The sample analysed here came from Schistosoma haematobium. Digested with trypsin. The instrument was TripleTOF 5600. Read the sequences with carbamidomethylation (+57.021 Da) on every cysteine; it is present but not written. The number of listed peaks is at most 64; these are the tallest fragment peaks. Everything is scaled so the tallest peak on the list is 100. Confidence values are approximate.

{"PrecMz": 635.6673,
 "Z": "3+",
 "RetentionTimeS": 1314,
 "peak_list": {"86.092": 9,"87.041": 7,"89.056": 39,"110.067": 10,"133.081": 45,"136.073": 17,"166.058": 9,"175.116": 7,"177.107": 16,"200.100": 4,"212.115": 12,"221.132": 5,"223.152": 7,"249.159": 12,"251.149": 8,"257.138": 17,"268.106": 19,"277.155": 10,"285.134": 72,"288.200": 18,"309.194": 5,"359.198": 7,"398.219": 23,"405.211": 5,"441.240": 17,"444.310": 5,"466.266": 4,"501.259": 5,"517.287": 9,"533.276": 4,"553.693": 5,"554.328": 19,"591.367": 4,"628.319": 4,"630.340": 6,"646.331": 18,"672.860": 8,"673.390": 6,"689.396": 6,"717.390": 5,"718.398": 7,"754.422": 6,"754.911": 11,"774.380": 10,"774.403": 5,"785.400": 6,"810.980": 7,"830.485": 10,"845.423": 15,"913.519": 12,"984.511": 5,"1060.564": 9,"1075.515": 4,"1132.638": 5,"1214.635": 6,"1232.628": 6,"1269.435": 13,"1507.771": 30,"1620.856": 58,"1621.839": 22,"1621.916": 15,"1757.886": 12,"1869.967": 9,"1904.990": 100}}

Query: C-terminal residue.
R, arginine.

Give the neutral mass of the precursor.
1903.980 Da. Working: subtract the proton mass 1.00728 from the m/z, then multiply by 3.

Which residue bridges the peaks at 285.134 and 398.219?
The match is leucine or isoleucine (L/I): gap 113.085, residue mass 113.084.

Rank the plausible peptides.
FHLYLTEAQENDLRR 99%

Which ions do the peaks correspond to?
- 1904.990: precursor
- 285.134: b2
- 1620.856: y13
- 1507.771: y12
- 398.219: b3
- 1621.839: y13 13C
- 257.138: a2
- 136.073: Imm-Y
- 1757.886: y14
- 672.860: y11 2+
- 175.116: y1
- 1214.635: b10-H2O
- 673.390: y5
- 1232.628: b10
- 785.400: y6-NH3
- 984.511: y8-NH3
- 444.310: y3
- 501.259: y8 2+

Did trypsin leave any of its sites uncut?
Count: 1. Location: after R14.

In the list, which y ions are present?
y1, y3, y5, y8, y11, y12, y13 and y14.